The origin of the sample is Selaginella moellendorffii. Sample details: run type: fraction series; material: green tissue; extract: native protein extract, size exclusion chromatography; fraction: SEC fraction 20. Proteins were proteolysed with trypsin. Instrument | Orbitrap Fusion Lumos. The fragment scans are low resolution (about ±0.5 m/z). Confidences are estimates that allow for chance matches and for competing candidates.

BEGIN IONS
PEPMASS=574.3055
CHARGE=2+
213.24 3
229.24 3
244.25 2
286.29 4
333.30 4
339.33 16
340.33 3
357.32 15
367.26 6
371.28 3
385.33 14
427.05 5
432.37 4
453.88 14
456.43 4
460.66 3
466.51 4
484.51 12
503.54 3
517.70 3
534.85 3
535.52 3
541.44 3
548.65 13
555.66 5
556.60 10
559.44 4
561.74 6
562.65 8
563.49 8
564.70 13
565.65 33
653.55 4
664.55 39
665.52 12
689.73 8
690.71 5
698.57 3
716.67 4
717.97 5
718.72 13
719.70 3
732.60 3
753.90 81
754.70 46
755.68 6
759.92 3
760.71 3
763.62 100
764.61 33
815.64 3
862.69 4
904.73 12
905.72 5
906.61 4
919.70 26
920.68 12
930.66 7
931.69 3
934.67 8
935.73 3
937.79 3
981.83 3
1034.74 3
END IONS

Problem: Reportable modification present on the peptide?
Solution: No, none to report.

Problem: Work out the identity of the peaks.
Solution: 229.24 b2, 286.29 b3, 333.30 y3, 357.32 a4, 385.33 b4, 432.37 y4, 456.43 a5, 466.51 b5-H2O, 484.51 b5, 563.49 y5, 565.65 prec-H2O(2+), 664.55 y6, 665.52 y6 iso1, 698.57 b7-H2O, 716.67 b7, 763.62 y7, 764.61 y7 iso1, 815.64 b8, 862.69 y8, 919.70 y9, 920.68 y9 iso1, 930.66 b9, 931.69 b9 iso1, 1034.74 y10

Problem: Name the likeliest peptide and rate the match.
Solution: LDGVVTMVDAK
Chance of being right: 99%

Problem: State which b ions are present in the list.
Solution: b2, b3, b4, b5, b7, b8 and b9.

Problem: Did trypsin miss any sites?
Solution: There are none.

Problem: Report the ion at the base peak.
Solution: Peak m/z 763.62 -> y7: the last 7 residues (VTMVDAK), charge 1+.